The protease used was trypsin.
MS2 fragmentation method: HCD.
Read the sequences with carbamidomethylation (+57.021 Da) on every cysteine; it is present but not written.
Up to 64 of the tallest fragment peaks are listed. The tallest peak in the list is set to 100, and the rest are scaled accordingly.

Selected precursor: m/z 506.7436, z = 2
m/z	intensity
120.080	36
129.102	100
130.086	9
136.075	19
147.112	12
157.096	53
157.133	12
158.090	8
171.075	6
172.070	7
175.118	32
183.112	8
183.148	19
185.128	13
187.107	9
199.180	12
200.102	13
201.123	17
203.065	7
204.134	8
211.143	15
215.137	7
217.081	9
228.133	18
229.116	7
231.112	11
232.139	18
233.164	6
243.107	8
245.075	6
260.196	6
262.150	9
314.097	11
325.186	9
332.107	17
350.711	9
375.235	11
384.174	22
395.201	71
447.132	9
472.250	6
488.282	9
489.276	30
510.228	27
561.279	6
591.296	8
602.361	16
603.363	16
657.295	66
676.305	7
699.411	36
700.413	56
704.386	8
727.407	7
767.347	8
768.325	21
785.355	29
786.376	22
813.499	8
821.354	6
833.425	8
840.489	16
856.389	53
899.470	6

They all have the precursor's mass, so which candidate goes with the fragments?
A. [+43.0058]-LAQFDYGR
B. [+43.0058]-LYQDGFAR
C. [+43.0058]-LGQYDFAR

A, namely [+43.0058]-LAQFDYGR.

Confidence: 99%
Ion assignments:
* 129.10 = a1
* 395.20 = y3
* 657.30 = y5
* 856.39 = y7
* 157.10 = b1
* 120.08 = immonium F
* 175.12 = y1
* 785.36 = y6
* 510.23 = y4
* 384.17 = y6-H2O++
* 768.33 = y6-NH3
* 136.08 = immonium Y
* 228.13 = b2
* 232.14 = y2
* 200.10 = AQ internal
* 158.09 = y1-NH3
* 767.35 = y6-H2O